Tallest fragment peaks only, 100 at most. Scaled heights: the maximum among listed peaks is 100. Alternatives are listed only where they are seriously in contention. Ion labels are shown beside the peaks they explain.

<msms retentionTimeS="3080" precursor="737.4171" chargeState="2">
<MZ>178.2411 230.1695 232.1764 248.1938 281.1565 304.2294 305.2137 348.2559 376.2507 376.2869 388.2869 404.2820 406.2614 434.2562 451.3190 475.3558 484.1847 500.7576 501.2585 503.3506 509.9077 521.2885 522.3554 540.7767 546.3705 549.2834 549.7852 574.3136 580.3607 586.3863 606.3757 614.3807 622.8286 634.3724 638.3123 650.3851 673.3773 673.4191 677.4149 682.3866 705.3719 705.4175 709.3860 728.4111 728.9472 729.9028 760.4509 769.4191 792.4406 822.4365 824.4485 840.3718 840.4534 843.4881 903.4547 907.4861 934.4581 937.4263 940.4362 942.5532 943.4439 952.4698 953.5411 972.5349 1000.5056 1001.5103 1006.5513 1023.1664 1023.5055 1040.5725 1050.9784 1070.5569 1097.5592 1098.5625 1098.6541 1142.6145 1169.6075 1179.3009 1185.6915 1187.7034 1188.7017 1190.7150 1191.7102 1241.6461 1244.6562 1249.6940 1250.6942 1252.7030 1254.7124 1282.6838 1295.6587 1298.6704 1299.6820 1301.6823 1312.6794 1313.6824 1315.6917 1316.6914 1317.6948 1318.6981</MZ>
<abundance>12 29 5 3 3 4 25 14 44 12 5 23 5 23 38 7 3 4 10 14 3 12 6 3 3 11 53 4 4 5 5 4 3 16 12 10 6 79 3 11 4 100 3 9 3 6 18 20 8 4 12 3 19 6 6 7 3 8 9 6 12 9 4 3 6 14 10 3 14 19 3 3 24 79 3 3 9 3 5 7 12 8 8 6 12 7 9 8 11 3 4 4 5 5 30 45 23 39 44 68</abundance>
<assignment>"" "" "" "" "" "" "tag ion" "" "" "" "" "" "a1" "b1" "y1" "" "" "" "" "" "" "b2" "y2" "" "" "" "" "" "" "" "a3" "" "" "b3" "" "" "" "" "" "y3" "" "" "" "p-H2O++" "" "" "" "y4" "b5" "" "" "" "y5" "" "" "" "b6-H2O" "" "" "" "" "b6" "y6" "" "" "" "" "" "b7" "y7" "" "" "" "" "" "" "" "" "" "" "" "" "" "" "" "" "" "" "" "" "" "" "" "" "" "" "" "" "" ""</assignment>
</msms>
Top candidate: [TMTpro]-ESLASC[Carbamidomethyl]AK[TMTpro]
Confidence: 99%
Mods: a TMTpro tag on the N-terminus, carbamidomethylation on C6 and a TMTpro tag on K8
Formula: C50[13C]14H110N12[15N]4O20S
Theoretical neutral mass: 1472.8154 Da
Share of listed intensity explained: 18%
Bond coverage: 7 of 7
Protein match: A-kinase anchor protein 13 (AKAP13, Q12802)

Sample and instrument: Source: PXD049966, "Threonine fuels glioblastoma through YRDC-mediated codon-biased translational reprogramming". Derived from Homo sapiens. Proteins were proteolysed with trypsin. Instrument: Orbitrap Fusion Lumos, HCD.